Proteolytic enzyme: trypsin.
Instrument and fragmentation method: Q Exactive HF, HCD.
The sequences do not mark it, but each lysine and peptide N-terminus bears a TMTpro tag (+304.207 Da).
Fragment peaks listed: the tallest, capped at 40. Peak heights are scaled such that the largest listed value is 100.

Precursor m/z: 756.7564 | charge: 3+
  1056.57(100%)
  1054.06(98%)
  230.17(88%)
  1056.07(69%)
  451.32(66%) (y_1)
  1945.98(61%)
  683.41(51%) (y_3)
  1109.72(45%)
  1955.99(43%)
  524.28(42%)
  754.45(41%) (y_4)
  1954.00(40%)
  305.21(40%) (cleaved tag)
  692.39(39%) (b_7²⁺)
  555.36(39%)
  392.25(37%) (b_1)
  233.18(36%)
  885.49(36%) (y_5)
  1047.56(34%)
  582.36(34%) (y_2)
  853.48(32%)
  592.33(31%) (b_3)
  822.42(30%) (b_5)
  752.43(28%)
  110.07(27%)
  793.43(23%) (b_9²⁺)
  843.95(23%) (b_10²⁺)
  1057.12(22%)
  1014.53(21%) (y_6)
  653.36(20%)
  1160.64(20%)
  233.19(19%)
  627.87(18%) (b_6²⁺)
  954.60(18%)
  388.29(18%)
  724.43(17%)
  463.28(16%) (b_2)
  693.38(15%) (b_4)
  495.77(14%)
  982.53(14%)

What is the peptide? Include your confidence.
#1 SAETEKEMATMK: 0.99
Likely co-fragmented peptide: SFGGVTHGLPEKK (3+), giving 653.36 b_4, 752.43 b_5, 853.48 b_6, 1047.56 b_8, 1109.72 y_4, 1160.64 b_9